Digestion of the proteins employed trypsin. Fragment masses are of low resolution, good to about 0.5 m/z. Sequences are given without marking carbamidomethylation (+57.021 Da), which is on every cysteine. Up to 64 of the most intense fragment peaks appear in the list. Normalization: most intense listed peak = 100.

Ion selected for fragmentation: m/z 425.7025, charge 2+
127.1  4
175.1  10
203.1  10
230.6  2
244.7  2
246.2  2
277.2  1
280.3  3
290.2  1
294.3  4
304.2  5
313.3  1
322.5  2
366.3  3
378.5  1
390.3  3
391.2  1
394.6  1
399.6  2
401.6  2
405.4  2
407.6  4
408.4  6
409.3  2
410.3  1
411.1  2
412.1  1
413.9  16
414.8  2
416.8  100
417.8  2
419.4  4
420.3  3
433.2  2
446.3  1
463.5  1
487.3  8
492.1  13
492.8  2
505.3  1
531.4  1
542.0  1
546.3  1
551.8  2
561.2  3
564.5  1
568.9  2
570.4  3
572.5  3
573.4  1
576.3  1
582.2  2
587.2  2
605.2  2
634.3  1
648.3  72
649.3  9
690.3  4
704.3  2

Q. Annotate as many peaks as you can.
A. 175.1 = a2, 203.1 = b2, 246.2 = y2, 390.3 = y7++, 416.8 = p-H2O++, 561.2 = y5, 587.2 = b6-H2O, 648.3 = y6, 649.3 = y6 13C

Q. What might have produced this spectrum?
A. AMSDAEVK
Confidence in the match: confident, 99%

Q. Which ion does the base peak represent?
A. The peak at m/z 416.8 comes from p-H2O++, that is, the whole peptide after loss of water.

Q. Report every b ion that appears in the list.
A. b2.

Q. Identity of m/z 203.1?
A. m/z 203.1 is b2: the first 2 residues (AM), charge 1+.

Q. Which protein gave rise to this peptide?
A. Stress-70 protein, mitochondrial (CGI_10016162, K1P9D0), residues 385 to 392 (not unique: other genes encoding it, 6).